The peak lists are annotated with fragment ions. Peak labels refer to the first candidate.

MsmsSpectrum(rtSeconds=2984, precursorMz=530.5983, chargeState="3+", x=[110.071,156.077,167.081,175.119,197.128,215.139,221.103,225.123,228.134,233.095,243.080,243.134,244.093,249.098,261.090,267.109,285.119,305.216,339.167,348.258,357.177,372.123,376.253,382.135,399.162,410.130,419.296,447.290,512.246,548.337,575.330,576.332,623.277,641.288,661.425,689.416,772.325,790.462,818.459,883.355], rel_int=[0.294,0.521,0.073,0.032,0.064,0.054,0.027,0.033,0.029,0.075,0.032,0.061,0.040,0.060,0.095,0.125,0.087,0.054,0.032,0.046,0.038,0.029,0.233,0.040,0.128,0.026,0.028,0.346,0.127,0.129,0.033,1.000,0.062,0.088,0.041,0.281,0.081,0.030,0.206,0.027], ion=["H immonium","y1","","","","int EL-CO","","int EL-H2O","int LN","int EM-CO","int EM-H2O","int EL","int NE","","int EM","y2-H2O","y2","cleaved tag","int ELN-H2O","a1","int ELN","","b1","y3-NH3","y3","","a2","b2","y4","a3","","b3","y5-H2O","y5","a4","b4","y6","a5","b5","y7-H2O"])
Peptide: (+304.21)-AAELEMELNEH (0.99)
Modifications: a TMTpro tag on the N-terminus | Formula: C61[13C]7H109N15[15N]2O24S | Calculated mass: 1588.7728 Da | Backbone bonds with an ion: 10 of 10 | From protein: Prefoldin subunit 2 (PFDN2, Q9UHV9) | Position in protein: 44-54 | Observed mass: 1588.773 Da | Order not fixed by the main ion series: none

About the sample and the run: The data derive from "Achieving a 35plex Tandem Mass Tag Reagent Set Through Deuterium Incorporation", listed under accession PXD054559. This one is from Homo sapiens. Conditions of this sample: material: cells. Proteins were subjected to digestion with trypsin. The method of fragmentation was HCD.